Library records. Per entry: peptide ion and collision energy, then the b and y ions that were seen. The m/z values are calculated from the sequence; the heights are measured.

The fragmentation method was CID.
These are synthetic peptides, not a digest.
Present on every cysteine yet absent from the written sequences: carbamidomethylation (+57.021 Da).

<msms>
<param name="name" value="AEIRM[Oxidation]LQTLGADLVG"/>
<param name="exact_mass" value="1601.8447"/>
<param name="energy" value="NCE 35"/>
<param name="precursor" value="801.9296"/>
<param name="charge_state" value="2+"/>
<Mz>288.192 314.171 403.219 470.272 474.256 480.253 531.277 536.795 565.305 600.824 617.308 644.361 645.348 658.337 714.879 730.392 745.409 764.414 858.450 873.468 959.498 986.552 1072.582 1129.603 1133.587 1200.641 1289.688 1315.667 1402.772 1428.752</Mz>
<rel_int>1 1 1 1 1 1 4 4 3 4 1 5 1 67 76 4 6 100 13 2 7 1 23 3 1 8 1 4 1 1</rel_int>
<annotation>"y3" "b3" "y4" "b4" "y5" "b8²⁺" "y6" "b9²⁺" "b10²⁺" "b11²⁺" "b5" "y7" "y12²⁺" "b12²⁺" "b13²⁺" "b6" "y8" "b14²⁺" "b7" "y9" "b8" "y10" "b9" "b10" "y11" "b11" "y12" "b12" "y13" "b13"</annotation>
</msms>

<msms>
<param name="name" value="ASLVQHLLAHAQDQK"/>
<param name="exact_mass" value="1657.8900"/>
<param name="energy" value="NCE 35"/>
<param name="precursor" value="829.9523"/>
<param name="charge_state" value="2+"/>
<Mz>272.160 275.171 371.229 375.219 390.198 399.199 431.761 455.741 467.279 499.287 512.283 518.257 535.809 571.327 589.294 635.357 636.346 644.841 692.870 694.376 726.353 749.430 756.900 794.434 797.390 862.515 910.474 933.552 1023.558 1070.611 1141.648 1160.617 1269.706 1288.676 1384.733 1387.744 1500.828 1512.792</Mz>
<rel_int>3 21 6 1 13 2 1 1 1 6 5 12 3 4 37 12 41 7 53 27 62 52 76 13 79 42 61 54 39 31 25 49 22 13 100 4 1 2</rel_int>
<annotation>"b3" "y2" "b4" "b7²⁺" "y3" "y7²⁺" "b8²⁺" "y8²⁺" "b9²⁺" "b5" "y9²⁺" "y4" "b10²⁺" "b11²⁺" "y5" "b12²⁺" "b6" "y11²⁺" "b13²⁺" "y12²⁺" "y6" "b7" "b14²⁺" "y14²⁺" "y7" "b8" "y8" "b9" "y9" "b10" "b11" "y10" "b12" "y11" "b13" "y12" "y13" "b14"</annotation>
</msms>

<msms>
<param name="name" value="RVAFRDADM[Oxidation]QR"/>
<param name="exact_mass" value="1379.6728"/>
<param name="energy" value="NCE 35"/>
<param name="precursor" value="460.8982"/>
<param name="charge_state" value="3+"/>
<Mz>152.092 164.111 175.119 256.177 283.124 303.178 315.695 327.214 376.156 408.727 450.213 466.241 474.282 527.740 539.759 563.259 565.240 603.788 612.793 636.277 745.410 751.304 816.448 931.474 1078.510</Mz>
<rel_int>1 1 5 1 1 1 8 4 1 4 27 100 6 1 8 5 4 7 10 5 1 3 1 1 1</rel_int>
<annotation>"y2²⁺" "b3²⁺" "y1" "b2" "y4²⁺" "y2" "b5²⁺" "b3" "y6²⁺" "b7²⁺" "y3" "b8²⁺" "b4" "y8²⁺" "b9²⁺" "y9²⁺" "y4" "b10²⁺" "y10²⁺" "y5" "b6" "y6" "b7" "b8" "b9"</annotation>
</msms>

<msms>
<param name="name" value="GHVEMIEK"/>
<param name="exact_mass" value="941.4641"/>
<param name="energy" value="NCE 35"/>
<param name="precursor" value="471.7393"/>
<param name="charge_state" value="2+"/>
<Mz>147.113 195.088 212.103 276.155 294.156 325.165 334.165 389.239 398.687 423.199 443.229 520.280 554.239 649.323 667.323 748.391 796.366</Mz>
<rel_int>4 52 1 10 23 1 1 3 1 6 14 8 6 49 12 100 18</rel_int>
<annotation>"y1" "b2" "b4²⁺" "y2" "b3" "y5²⁺" "b6²⁺" "y3" "b7²⁺" "b4" "y7²⁺" "y4" "b5" "y5" "b6" "y6" "b7"</annotation>
</msms>

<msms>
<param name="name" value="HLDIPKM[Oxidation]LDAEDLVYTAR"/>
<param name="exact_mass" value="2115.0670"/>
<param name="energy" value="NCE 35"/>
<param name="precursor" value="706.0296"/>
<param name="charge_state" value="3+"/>
<Mz>240.134 246.156 251.150 305.171 347.204 366.177 419.227 426.226 479.261 482.768 483.748 510.267 519.267 540.281 575.800 576.314 576.780 609.336 633.322 640.321 697.835 722.420 754.377 770.887 803.911 819.414 837.446 851.444 875.956 885.443 933.469 964.528 966.489 971.485 990.011 1037.526 1079.555 1150.593 1152.553 1265.637 1412.673 1507.746 1540.768</Mz>
<rel_int>2 4 39 1 11 27 1 12 100 11 5 95 3 48 20 17 17 65 9 17 70 38 31 7 17 80 50 4 22 13 100 7 67 9 54 40 7 7 18 18 3 1 1</rel_int>
<annotation>"b4²⁺" "y2" "b2" "y5²⁺" "y3" "b3" "y7²⁺" "b7²⁺" "b4" "b8²⁺" "y8²⁺" "y4" "y9²⁺" "b9²⁺" "b10²⁺" "b5" "y10²⁺" "y5" "y11²⁺" "b11²⁺" "b12²⁺" "y6" "b13²⁺" "y13²⁺" "b14²⁺" "y14²⁺" "y7" "b7" "y15²⁺" "b15²⁺" "y16²⁺" "b8" "y8" "b17²⁺" "y17²⁺" "y9" "b9" "b10" "y10" "y11" "y12" "b13" "y13"</annotation>
</msms>

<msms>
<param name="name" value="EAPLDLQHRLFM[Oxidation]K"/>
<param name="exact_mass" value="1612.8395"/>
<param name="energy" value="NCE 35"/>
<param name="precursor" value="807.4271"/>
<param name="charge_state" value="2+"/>
<Mz>294.148 298.140 411.224 441.217 526.251 544.805 554.301 587.322 639.335 660.857 707.387 710.402 734.374 767.393 847.461 904.452 975.519 1060.553 1088.603 1173.637 1203.630 1316.714 1320.706 1413.767 1467.741</Mz>
<rel_int>9 4 4 10 5 31 9 7 7 15 100 28 70 54 27 9 11 17 33 15 7 1 9 2 4</rel_int>
<annotation>"y2" "b3" "b4" "y3" "b5" "y8²⁺" "y4" "b10²⁺" "b6" "b11²⁺" "y11²⁺" "y5" "b12²⁺" "b7" "y6" "b8" "y7" "b9" "y8" "b10" "y9" "y10" "b11" "y11" "b12"</annotation>
</msms>

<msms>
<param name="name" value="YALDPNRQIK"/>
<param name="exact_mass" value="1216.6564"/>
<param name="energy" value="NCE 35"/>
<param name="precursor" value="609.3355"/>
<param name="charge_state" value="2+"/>
<Mz>235.108 260.197 348.192 378.230 388.255 415.711 435.743 463.219 479.741 492.285 527.804 536.283 544.357 560.271 658.399 674.314 755.452 830.416 870.479 958.474 983.563 1054.600 1071.558</Mz>
<rel_int>20 2 5 27 1 1 6 34 6 17 7 3 2 1 2 1 100 3 11 9 5 1 17</rel_int>
<annotation>"b2" "y2" "b3" "y6²⁺" "y3" "b7²⁺" "y7²⁺" "b4" "b8²⁺" "y8²⁺" "y9²⁺" "b9²⁺" "y4" "b5" "y5" "b6" "y6" "b7" "y7" "b8" "y8" "y9" "b9"</annotation>
</msms>

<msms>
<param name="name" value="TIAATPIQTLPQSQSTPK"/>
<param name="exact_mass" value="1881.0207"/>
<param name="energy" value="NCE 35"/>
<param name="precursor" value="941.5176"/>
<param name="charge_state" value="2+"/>
<Mz>286.176 345.213 357.213 432.245 458.261 493.269 543.793 555.314 560.304 607.822 647.336 664.364 668.398 712.891 763.415 775.394 796.456 798.933 834.452 872.447 897.504 985.531 1010.588 1086.579 1107.641 1214.638 1235.699 1322.731 1327.722 1424.774 1450.790 1525.822 1537.822 1596.859 1638.870 1667.896</Mz>
<rel_int>1 2 1 3 8 1 1 1 2 1 4 1 4 25 19 1 7 4 13 100 8 22 13 20 1 20 1 1 3 91 3 8 3 1 6 1</rel_int>
<annotation>"b3" "y3" "b4" "y4" "b5" "y9²⁺" "y10²⁺" "b6" "y5" "y11²⁺" "y6" "y12²⁺" "b7" "y13²⁺" "y14²⁺" "y7" "b8" "y15²⁺" "y16²⁺" "y8" "b9" "y9" "b10" "y10" "b11" "y11" "b12" "b13" "y12" "y13" "b14" "y14" "b15" "y15" "b16" "y16"</annotation>
</msms>

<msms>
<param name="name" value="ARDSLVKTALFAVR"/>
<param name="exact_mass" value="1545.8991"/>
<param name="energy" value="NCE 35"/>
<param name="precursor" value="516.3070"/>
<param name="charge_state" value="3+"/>
<Mz>172.090 173.116 175.119 215.606 228.146 246.650 272.148 274.187 303.192 321.682 343.172 345.224 385.730 389.235 430.204 436.253 453.282 471.772 492.293 502.816 528.314 543.289 559.358 601.848 602.874 605.377 637.367 642.357 660.388 676.414 686.901 738.438 770.452 777.462 871.500 905.557 942.537 1004.625 1055.621 1117.709</Mz>
<rel_int>1 2 4 1 2 1 2 3 2 1 5 12 17 3 2 28 19 17 58 3 3 18 3 2 8 46 2 100 6 50 3 1 57 57 1 5 1 1 1 1</rel_int>
<annotation>"b3²⁺" "y3²⁺" "y1" "b4²⁺" "b2" "y4²⁺" "b5²⁺" "y2" "y5²⁺" "b6²⁺" "b3" "y3" "b7²⁺" "y7²⁺" "b4" "b8²⁺" "y8²⁺" "b9²⁺" "y4" "y9²⁺" "b10²⁺" "b5" "y10²⁺" "b11²⁺" "y11²⁺" "y5" "b12²⁺" "b6" "y12²⁺" "y6" "b13²⁺" "y13²⁺" "b7" "y7" "b8" "y8" "b9" "y9" "b10" "y10"</annotation>
</msms>

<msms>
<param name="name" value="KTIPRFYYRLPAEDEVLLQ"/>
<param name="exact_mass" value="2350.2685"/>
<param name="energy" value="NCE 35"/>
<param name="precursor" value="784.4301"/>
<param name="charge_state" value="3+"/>
<Mz>230.150 260.160 343.234 372.232 373.245 440.287 453.763 472.313 535.295 596.388 601.356 613.346 669.888 716.383 718.414 753.933 804.917 818.454 845.425 875.967 878.451 906.520 916.462 940.489 956.502 990.023 1005.028 1013.515 1046.565 1061.570 1069.583 1103.107 1112.094 1126.599 1225.684 1282.700 1338.768 1445.763 1755.895</Mz>
<rel_int>1 4 1 1 1 1 1 1 1 1 1 1 1 1 1 1 1 1 1 5 1 1 1 4 1 29 1 1 84 1 1 100 7 1 1 1 1 1 1</rel_int>
<annotation>"b2" "y2" "b3" "b6²⁺" "y3" "b4" "b7²⁺" "y4" "b8²⁺" "b5" "y5" "b9²⁺" "b10²⁺" "y6" "b11²⁺" "b12²⁺" "y13²⁺" "b13²⁺" "y7" "b14²⁺" "y14²⁺" "b7" "y8" "b15²⁺" "y15²⁺" "b16²⁺" "y16²⁺" "y9" "b17²⁺" "y17²⁺" "b8" "b18²⁺" "y18²⁺" "y10" "b9" "y11" "b10" "y12" "y14"</annotation>
</msms>

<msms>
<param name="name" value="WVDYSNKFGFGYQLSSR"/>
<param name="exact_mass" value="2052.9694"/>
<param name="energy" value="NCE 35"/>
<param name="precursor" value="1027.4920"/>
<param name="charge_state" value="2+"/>
<Mz>286.155 349.183 401.182 462.267 479.243 549.256 564.245 581.288 590.326 645.336 651.277 651.301 702.357 745.873 753.389 765.320 796.862 810.410 827.405 853.404 884.918 893.415 934.452 940.436 957.479 1014.500 1040.484 1097.505 1161.569 1244.573 1289.664 1301.595 1403.707 1464.658 1490.739 1592.717 1653.802 1705.801 1768.829 1792.833 1867.897 1879.865</Mz>
<rel_int>1 5 9 10 1 1 5 1 14 3 7 7 12 14 12 5 2 56 88 3 70 13 10 6 26 96 14 7 100 14 26 4 26 6 25 6 5 6 7 3 1 6</rel_int>
<annotation>"b2" "y3" "b3" "y4" "y8²⁺" "b9²⁺" "b4" "y10²⁺" "y5" "y11²⁺" "b5" "b11²⁺" "y12²⁺" "y13²⁺" "y6" "b6" "b13²⁺" "y7" "y14²⁺" "b14²⁺" "y15²⁺" "b7" "y16²⁺" "b16²⁺" "y8" "y9" "b8" "b9" "y10" "b10" "y11" "b11" "y12" "b12" "y13" "b13" "y14" "b14" "y15" "b15" "y16" "b16"</annotation>
</msms>

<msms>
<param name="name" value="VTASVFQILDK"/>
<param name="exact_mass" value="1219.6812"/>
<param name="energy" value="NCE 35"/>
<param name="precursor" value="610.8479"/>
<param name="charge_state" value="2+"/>
<Mz>201.123 262.140 272.160 359.193 375.224 382.221 458.261 475.271 488.308 510.790 561.314 605.329 616.366 733.388 763.435 846.472 862.503 949.535 959.556 1020.572 1074.583 1121.620</Mz>
<rel_int>9 22 1 7 14 1 24 1 13 15 6 1 2 5 100 9 17 28 22 56 9 4</rel_int>
<annotation>"b2" "y2" "b3" "b4" "y3" "y6²⁺" "b5" "y8²⁺" "y4" "y9²⁺" "y10²⁺" "b6" "y5" "b7" "y6" "b8" "y7" "y8" "b9" "y9" "b10" "y10"</annotation>
</msms>